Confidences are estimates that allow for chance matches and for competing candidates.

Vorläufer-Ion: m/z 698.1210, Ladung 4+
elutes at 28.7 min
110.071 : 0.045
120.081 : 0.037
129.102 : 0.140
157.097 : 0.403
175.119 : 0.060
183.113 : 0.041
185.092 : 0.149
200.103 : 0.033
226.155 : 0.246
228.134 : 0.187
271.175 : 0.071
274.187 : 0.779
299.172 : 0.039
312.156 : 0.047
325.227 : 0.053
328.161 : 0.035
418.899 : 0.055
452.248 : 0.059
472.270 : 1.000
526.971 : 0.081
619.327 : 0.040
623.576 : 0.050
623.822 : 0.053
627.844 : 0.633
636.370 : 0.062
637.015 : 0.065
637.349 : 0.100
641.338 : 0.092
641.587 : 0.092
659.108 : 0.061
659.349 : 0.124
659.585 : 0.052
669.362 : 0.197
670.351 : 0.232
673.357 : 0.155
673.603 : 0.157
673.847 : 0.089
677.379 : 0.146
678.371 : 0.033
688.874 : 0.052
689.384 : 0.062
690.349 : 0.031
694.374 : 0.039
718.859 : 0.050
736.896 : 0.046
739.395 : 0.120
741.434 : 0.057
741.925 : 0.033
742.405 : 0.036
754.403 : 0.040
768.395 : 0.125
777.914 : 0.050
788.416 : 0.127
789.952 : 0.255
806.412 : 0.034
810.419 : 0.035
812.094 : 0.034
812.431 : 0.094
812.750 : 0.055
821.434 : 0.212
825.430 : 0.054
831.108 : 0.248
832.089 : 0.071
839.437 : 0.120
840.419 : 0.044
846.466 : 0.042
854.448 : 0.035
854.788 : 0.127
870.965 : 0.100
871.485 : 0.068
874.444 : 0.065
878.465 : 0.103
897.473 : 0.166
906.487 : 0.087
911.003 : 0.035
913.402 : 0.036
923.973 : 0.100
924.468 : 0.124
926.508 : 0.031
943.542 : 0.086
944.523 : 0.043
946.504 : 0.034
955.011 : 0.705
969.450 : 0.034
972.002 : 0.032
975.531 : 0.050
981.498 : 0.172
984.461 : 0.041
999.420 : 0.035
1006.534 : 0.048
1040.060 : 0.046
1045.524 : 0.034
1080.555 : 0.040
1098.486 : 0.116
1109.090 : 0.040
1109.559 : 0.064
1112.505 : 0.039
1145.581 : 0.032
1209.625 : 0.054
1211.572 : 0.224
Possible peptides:
1. VGAAGAFHEEELPKVPVDPTSLRDVR | 0.99
Modifications: none; Calculated monoisotopic mass: 2788.4508 Da; Backbone bonds with an ion: 18 of 25; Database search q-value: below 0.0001; Protein: MotA/TolQ/ExbB proton channel (Amuc_1238, B2URH8); Protein's organism: Akkermansia muciniphila; Residues whose order the peaks leave open: P16-D18, P19-D24
Fragment annotation:
mz,ion
110.071,immonium H
120.081,immonium F
129.102,a2
157.097,b2
175.119,y1
200.103,internal GAA
226.155,internal PK
228.134,b3
271.175,a4
274.187,y2
299.172,b4
312.156,internal PVD
325.227,internal PKV
418.899,y11+++
472.270,y8++
526.971,y14+++
619.327,y11-NH3++
627.844,y11++
636.370,internal PKVPVD
641.338,y23++++
641.587,y23++++ isotope
670.351,internal PTSLRD
673.357,y25++++
673.603,y25++++ isotope
677.379,y12++
718.859,b14++
739.395,y19+++
741.434,y13++
768.395,b15++
788.416,y20+++
789.952,y14++
812.094,y21+++
812.431,y21+++ isotope
831.108,y22+++
839.437,b24+++
854.788,y23+++
878.465,y24+++
897.473,y25+++
911.003,y16++
923.973,b18++
924.468,b18++ isotope
926.508,y8-NH3
943.542,y8
969.450,b10
975.531,y17++
1040.060,y18++
1098.486,b11
1211.572,b12

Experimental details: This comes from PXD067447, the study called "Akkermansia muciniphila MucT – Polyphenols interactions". Sample species: Akkermansia muciniphila ATCC BAA-835. Conditions of this sample: strain: MucT (ATCC BAA-835); material: cells; medium: basal medium; treatment: vehicle control; time: 12 h. Proteins were cut into peptides with trypsin. Run on Orbitrap Exploris 480, fragmented with HCD.